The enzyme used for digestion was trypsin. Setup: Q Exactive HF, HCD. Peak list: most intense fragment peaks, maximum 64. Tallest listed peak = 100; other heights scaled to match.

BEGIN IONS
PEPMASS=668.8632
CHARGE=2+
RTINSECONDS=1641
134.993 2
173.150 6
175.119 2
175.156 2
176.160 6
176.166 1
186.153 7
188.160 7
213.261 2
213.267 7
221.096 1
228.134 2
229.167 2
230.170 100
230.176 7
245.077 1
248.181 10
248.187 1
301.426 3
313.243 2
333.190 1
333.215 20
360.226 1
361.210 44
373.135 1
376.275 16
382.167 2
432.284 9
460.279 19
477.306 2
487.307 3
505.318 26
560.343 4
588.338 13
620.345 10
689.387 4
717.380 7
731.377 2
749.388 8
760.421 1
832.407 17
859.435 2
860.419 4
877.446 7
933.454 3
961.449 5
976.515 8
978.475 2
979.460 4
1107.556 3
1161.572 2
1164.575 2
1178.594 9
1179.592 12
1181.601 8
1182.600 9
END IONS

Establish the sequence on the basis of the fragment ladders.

Precursor: m/z 668.8632; charge: 2+; neutral mass: 1335.712 Da.

y ions, from the C-terminus, starting at water plus a proton (19.018):
y1 376.275: +357.257 = K(+229.16)
y2 505.318: +129.043 = E
y3 620.345: +115.027 = D
y4 749.388: +129.043 = E
y5 877.446: +128.058 = Q
y6 976.515: +99.069 = V
Gap between the last y ion and the whole peptide (MH+): 360.20 = M with the terminal +229.16

From the N-terminus, the b series, with one proton (1.007) as its origin:
b1 361.210: +360.203 = M with the terminal +229.16
b2 460.279: +99.069 = V
b3 588.338: +128.059 = Q
b4 717.380: +129.042 = E
b5 832.407: +115.027 = D
b6 961.449: +129.042 = E
Gap between the last b ion and the whole peptide (MH+, less water): 357.26 = K(+229.16)

The matched sequence, [+229.1629]-MVQEDEK[+229.1629], has a theoretical mass of 1335.711 Da.

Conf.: secure, 99%
Assigned peaks: 228.13 (int. VQ), 230.17 (whole tag), 245.08 (int. ED), 333.22 (a1), 361.21 (b1), 373.14 (int. QED), 376.28 (y1), 432.28 (a2), 460.28 (b2), 487.31 (y2-H2O), 505.32 (y2), 560.34 (a3), 588.34 (b3), 620.35 (y3), 689.39 (a4), 717.38 (b4), 731.38 (y4-H2O), 749.39 (y4), 832.41 (b5), 859.44 (y5-H2O), 860.42 (y5-NH3), 877.45 (y5), 933.45 (a6), 961.45 (b6), 976.52 (y6)